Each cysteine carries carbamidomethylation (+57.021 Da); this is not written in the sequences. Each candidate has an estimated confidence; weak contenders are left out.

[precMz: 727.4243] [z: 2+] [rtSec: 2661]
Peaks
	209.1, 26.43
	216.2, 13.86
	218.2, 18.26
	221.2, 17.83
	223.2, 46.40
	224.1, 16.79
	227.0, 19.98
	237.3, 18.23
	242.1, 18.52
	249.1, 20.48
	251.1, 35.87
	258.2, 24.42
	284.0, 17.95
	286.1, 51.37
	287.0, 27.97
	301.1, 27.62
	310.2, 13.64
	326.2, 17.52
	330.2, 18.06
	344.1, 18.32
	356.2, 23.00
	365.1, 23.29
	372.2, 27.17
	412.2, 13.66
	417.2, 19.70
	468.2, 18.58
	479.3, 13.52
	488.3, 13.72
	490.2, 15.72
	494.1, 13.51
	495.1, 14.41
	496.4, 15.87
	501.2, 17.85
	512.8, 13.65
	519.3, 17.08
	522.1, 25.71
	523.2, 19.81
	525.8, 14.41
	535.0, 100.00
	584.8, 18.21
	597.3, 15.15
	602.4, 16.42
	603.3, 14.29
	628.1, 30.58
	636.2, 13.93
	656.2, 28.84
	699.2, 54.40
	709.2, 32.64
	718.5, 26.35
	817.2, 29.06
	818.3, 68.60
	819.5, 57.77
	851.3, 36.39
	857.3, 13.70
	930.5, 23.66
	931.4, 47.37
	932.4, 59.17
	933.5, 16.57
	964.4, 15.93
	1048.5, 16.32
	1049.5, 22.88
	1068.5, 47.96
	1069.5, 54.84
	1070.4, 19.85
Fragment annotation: 218.2 [y2], 242.1 [b2], 326.2 [b3-NH3], 365.1 [y3], 490.2 [b4], 718.5 [prec-H2O 2+], 851.3 [y9], 964.4 [y10]
Proposed sequence: KITFIGAGSTIFAK
Estimated confidence: 0.90
Molecular formula: C69H112N16O18
Monoisotopic mass: 1452.8341 Da
Mass error: -0.0 ppm
Intensity explained: 10%
Bond coverage: 5 of 13
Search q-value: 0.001
Source protein: Alpha-galactosidase (melA, O34645)
Observed mass: 1452.834 Da

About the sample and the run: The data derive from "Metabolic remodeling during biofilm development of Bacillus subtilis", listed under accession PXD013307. Biological source: Bacillus subtilis subsp. subtilis NCIB 3610 = ATCC 6051 = DSM 10. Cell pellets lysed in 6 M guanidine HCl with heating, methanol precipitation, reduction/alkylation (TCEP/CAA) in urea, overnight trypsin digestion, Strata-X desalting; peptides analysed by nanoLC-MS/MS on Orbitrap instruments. Conditions of this sample: strain: NCIB 3610; material: pellicle biofilm cells; time: 28 h. The peptides come from proteins digested with trypsin. For these spectra the fragmentation method was HCD. The fragment scans are low resolution (about ±0.5 m/z).